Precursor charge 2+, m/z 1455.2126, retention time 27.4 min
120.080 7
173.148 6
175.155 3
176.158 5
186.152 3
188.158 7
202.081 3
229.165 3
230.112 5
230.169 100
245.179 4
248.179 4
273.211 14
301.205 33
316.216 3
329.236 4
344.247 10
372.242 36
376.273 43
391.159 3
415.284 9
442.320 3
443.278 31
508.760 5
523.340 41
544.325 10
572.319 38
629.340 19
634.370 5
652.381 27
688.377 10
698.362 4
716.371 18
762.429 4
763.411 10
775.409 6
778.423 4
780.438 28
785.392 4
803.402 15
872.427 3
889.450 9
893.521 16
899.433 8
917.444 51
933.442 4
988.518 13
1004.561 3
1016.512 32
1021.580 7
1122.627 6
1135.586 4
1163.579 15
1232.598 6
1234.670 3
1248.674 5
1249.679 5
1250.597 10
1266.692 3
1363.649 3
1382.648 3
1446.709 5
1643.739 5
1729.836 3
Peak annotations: 120.080 is immonium F | 202.081 is int. SN | 230.112 is int. QT | 230.169 is cleaved tag | 273.211 is a_1 | 301.205 is b_1 | 344.247 is a_2 | 372.242 is b_2 | 376.273 is y_1 | 391.159 is int. FDQ | 415.284 is a_3 | 443.278 is b_3 | 523.340 is y_2 | 544.325 is a_4 | 572.319 is b_4 | 629.340 is b_5 | 634.370 is y_3-H2O | 652.381 is y_3 | 688.377 is a_6 | 698.362 is b_6-H2O | 716.371 is b_6 | 762.429 is y_4-H2O | 763.411 is y_4-NH3 | 775.409 is a_7 | 780.438 is y_4 | 785.392 is b_7-H2O | 803.402 is b_7 | 889.450 is a_8 | 893.521 is y_5 | 899.433 is b_8-H2O | 917.444 is b_8 | 988.518 is a_9 | 1004.561 is y_6-NH3 | 1016.512 is b_9 | 1021.580 is y_6 | 1122.627 is y_7 | 1135.586 is a_10 | 1163.579 is b_10 | 1232.598 is b_11-H2O | 1446.709 is prec-NH3++
Best hit: [+229.1629]-AAAEGSSNVFSM[+15.9949]FDQTQIQEFK[+229.1629]
Confidence: high
Modified residues: a TMT 6/10/11-plex tag on the N-terminus, oxidation on M12 and a TMT 6/10/11-plex tag on K22
Calculated mass: 2908.4319 Da
Backbone bonds with an ion: 17 of 21
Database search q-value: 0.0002
Neutral mass: 2908.411 Da

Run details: The proteins underwent trypsin digestion. Ions fragmented via HCD.